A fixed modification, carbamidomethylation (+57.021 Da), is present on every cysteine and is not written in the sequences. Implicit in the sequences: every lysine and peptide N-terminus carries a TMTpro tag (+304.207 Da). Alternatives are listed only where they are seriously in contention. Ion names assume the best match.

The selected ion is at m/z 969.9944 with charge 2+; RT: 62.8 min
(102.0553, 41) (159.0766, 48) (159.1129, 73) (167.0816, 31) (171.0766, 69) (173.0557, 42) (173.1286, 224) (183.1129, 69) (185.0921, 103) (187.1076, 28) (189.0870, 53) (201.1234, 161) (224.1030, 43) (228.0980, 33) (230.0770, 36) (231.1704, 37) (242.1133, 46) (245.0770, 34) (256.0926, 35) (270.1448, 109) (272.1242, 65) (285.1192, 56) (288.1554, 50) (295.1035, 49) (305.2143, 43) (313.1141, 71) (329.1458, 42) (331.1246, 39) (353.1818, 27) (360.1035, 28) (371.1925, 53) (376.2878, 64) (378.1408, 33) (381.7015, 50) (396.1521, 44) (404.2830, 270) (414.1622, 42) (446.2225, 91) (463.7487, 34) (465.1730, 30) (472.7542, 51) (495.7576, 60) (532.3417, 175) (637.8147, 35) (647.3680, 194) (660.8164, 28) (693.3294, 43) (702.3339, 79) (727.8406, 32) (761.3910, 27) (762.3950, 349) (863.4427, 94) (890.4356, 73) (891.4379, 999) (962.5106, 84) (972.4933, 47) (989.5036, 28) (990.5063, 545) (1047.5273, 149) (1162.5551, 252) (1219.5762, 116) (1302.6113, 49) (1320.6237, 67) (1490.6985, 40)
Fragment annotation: Imm-E (102.0553) | int GT (159.0766) | int SV-CO (159.1129) | int TS-H2O (171.0766) | int GD (173.0557) | int VT-CO (173.1286) | int VT-H2O (183.1129) | int SV (187.1076) | int TS (189.0870) | int VT (201.1234) | int GDG (230.0770) | y2 (231.1704) | int DE (245.0770) | int TSV-H2O (270.1448) | int VGD (272.1242) | int TSV (288.1554) | tag ion (305.2143) | int VGDG (329.1458) | int GDGT (331.1246) | int DDE (360.1035) | a1 (376.2878) | b1 (404.2830) | b2 (532.3417) | b3 (647.3680) | b4 (762.3950) | a5 (863.4427) | b5 (891.4379) | a6 (962.5106) | b6-H2O (972.4933) | b6 (990.5063) | b7 (1047.5273) | b8 (1162.5551) | b9 (1219.5762) | b10-H2O (1302.6113) | b10 (1320.6237) | b12-H2O (1490.6985)
What it could be:
1) VQDDEVGDGTTSVTVL, 99%
Modified residues: only the fixed ones
Monoisotopic mass: 1937.9754 Da
Precursor mass error: -0.6 ppm
Matched intensity: 78%
Backbone bonds with an ion: 11 of 15
Organism: Homo sapiens
Cleavage: one end was not made by the enzyme

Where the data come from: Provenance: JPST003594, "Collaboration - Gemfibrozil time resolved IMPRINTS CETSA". The sample was prepared from Homo sapiens. Sample conditions: strain: PC3; fraction: 18. The enzyme used for digestion was trypsin. Measured on Q Exactive (HCD).